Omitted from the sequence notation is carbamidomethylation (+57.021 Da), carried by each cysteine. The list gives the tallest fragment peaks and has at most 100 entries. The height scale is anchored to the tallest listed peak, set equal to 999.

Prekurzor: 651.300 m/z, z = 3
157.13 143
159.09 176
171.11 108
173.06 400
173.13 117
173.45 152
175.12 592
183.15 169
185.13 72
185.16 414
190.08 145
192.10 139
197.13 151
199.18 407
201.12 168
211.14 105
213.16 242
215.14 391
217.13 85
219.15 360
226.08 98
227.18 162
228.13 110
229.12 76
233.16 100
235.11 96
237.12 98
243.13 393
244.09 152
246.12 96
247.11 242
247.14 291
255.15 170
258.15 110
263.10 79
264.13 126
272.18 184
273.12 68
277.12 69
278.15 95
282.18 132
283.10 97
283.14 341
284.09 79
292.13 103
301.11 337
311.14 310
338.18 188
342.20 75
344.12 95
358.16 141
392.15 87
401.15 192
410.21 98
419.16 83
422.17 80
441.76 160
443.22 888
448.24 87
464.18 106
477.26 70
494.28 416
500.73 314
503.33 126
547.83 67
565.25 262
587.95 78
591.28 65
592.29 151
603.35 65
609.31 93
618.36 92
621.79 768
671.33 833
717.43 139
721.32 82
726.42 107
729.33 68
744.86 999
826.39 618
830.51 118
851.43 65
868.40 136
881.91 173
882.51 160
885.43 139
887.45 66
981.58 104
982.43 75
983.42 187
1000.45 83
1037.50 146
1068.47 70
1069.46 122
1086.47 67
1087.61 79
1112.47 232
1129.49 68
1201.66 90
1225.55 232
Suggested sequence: GDQYFVLEDFEDYRR
Confidence: 0.99
Modified residues: none
Theoretical neutral mass: 1950.8748 Da
Share of listed intensity explained: 65%
Cleavages seen: 11 of 14
Protein: Alpha-1,4 glucan phosphorylase (glgP, D5RDL7)
Fragment ions: 173.06 is b2+; 175.12 is y1+; 185.16 is VL-CO internal; 213.16 is VL internal; 215.14 is LE-CO internal; 219.15 is FV-CO internal; 235.11 is DF-CO internal; 243.13 is LE internal; 244.09 is DQ internal; 247.14 is FV internal; 263.10 is DF internal; 264.13 is QY-CO internal; 273.12 is a3+; 277.12 is FE internal; 283.10 is b3-H2O+; 283.14 is YF-CO internal; 284.09 is b3-NH3+; 292.13 is QY internal; 301.11 is b3+; 311.14 is YF internal; 342.20 is VLE internal; 358.16 is LED internal; 392.15 is EDF internal; 410.21 is YFV internal; 443.22 is y6++; 464.18 is b4+; 477.26 is y3-NH3+; 494.28 is y3+; 500.73 is y7++; 565.25 is y8++; 592.29 is y4-NH3+; 609.31 is y4+; 621.79 is y9++; 671.33 is y10++; 721.32 is y5-NH3+; 744.86 is y11++; 826.39 is y12++; 868.40 is y6-NH3+; 881.91 is y13-NH3++; 885.43 is y6+; 982.43 is y7-H2O+; 983.42 is y7-NH3+; 1000.45 is y7+; 1112.47 is y8-NH3+; 1129.49 is y8+; 1225.55 is y9-NH3+

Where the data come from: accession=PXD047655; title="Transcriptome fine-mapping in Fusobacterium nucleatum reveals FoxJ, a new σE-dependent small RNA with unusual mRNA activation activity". organism=Fusobacterium nucleatum subsp. nucleatum ATCC 23726. Digest: trypsin. Instrument: Orbitrap Fusion (fragmentation by HCD).